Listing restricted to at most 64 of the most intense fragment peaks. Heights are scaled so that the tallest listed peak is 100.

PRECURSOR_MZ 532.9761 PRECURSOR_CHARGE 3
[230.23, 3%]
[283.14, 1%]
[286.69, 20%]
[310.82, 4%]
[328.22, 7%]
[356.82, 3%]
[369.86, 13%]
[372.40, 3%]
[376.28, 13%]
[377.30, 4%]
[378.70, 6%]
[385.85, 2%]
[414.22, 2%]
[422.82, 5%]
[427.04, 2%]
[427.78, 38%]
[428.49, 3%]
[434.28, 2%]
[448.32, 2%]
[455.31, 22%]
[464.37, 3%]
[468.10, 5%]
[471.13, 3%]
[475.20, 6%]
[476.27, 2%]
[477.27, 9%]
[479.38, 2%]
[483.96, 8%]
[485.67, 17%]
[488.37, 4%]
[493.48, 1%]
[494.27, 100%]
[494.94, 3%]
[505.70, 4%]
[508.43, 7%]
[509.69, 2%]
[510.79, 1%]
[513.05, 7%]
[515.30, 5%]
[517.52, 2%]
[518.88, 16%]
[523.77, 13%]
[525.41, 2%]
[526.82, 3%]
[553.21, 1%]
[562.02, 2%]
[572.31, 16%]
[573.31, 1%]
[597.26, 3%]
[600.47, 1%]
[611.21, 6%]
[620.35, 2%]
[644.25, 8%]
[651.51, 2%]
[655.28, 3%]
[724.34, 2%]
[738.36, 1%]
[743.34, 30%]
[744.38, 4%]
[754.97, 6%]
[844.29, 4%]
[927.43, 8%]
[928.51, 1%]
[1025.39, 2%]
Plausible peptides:
1. (tmt)-FAPVVTT(ph)PVK(tmt) (very high)
Modifications: a TMT 6/10/11-plex tag on the N-terminus, phosphorylation on T7 and a TMT 6/10/11-plex tag on K10
Chemical formula: C67[13C]8H124N13[15N]2O20P
Monoisotopic mass: 1595.9094 Da
Cleavages seen: 6 of 9
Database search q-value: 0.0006
Observed mass: 1595.906 Da
Order taken from the database: F1-V4
Peak annotations: 286.69 -> y3++, 328.22 -> y4-H3PO4++, 376.28 -> y1+, 377.30 -> y1+ M+1, 378.70 -> y5-H3PO4++, 422.82 -> b6++, 427.78 -> y5++, 464.37 -> b7-H3PO4++, 475.20 -> y2+, 476.27 -> y2+ M+1, 477.27 -> y6++, 572.31 -> y3+, 573.31 -> y3+ M+1, 644.25 -> b4+, 655.28 -> y4-H3PO4+, 743.34 -> b5+, 744.38 -> b5+ M+1, 927.43 -> b7-H3PO4+, 928.51 -> b7-H3PO4+ M+1, 1025.39 -> b7+

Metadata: Organism of origin: Homo sapiens. The sample: strain: HEK293T; material: cells; extract: phosphopeptide enrichment (Fe-NTA); fraction: 1. The peptides result from digestion with trypsin. The peptide ions were fragmented by CID; the mass spectrometer was Orbitrap Fusion Lumos. Fragment m/z values are accurate only to about 0.5.